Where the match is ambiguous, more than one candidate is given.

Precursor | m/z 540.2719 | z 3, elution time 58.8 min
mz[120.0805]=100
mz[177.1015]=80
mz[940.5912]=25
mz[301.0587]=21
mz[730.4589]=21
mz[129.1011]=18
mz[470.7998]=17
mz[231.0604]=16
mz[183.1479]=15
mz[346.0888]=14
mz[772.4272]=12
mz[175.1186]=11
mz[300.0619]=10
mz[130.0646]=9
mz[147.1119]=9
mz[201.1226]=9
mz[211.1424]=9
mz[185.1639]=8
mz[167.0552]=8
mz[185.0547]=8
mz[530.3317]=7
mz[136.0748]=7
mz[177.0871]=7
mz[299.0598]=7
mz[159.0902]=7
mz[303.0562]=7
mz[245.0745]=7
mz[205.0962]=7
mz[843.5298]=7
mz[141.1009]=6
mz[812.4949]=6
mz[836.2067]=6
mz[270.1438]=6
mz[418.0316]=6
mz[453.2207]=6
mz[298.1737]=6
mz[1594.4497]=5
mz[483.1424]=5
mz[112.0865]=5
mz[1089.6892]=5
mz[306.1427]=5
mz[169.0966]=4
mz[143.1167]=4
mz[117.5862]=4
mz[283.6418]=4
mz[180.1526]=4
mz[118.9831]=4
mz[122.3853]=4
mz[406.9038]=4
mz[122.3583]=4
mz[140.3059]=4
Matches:
1. GFDDDEPLSLNLRK | 90%
Explained intensity: 63%
Cleavages seen: 6 of 13
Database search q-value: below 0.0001
Source protein: Outer membrane protein assembly factor BamA (NITMOv2_3540, A0A0K2GH52)
Taxon: Nitrospira moscoviensis
Measured neutral mass: 1617.794 Da
Stretches of unproven order: G1-F2, D3-E6, S9-L10, N11-R13
Fragment annotation:
mz[120.0805]=100 (Imm-F)
mz[177.1015]=80 (a2)
mz[940.5912]=25 (y8)
mz[301.0587]=21 (?)
mz[730.4589]=21 (y6)
mz[129.1011]=18 (y1-H2O)
mz[470.7998]=17 (y8++)
mz[231.0604]=16 (int DD)
mz[183.1479]=15 (int PL-CO)
mz[346.0888]=14 (int DDD)
mz[772.4272]=12 (?)
mz[175.1186]=11 (?)
mz[300.0619]=10 (?)
mz[130.0646]=9 (?)
mz[147.1119]=9 (y1)
mz[201.1226]=9 (int LS)
mz[211.1424]=9 (int PL)
mz[185.1639]=8 (?)
mz[167.0552]=8 (?)
mz[185.0547]=8 (?)
mz[530.3317]=7 (y4)
mz[136.0748]=7 (?)
mz[177.0871]=7 (?)
mz[299.0598]=7 (?)
mz[159.0902]=7 (?)
mz[303.0562]=7 (?)
mz[245.0745]=7 (int DE)
mz[205.0962]=7 (b2)
mz[843.5298]=7 (y7)
mz[141.1009]=6 (?)
mz[812.4949]=6 (?)
mz[836.2067]=6 (?)
mz[270.1438]=6 (?)
mz[418.0316]=6 (?)
mz[453.2207]=6 (?)
mz[298.1737]=6 (int PLS)
mz[1594.4497]=5 (?)
mz[483.1424]=5 (?)
mz[112.0865]=5 (Imm-R-NH3)
mz[1089.6892]=5 (?)
mz[306.1427]=5 (?)
mz[169.0966]=4 (?)
mz[143.1167]=4 (?)
mz[117.5862]=4 (?)
mz[283.6418]=4 (?)
mz[180.1526]=4 (?)
mz[118.9831]=4 (?)
mz[122.3853]=4 (?)
mz[406.9038]=4 (?)
mz[122.3583]=4 (?)
mz[140.3059]=4 (?)

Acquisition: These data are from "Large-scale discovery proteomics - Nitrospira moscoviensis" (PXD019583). Material from Nitrospira moscoviensis was analysed. Conditions of this sample: run type: fraction series; strain: M-1; genome: NZ_CP011801.1; material: cells; medium: NOB mineral salts medium with nitrite; setting: membrane bioreactor, steady state; extract: soluble protein fraction, high pH reversed-phase fractionated; fraction: high pH fraction 8. The digesting enzyme was trypsin. MS used: Q Exactive.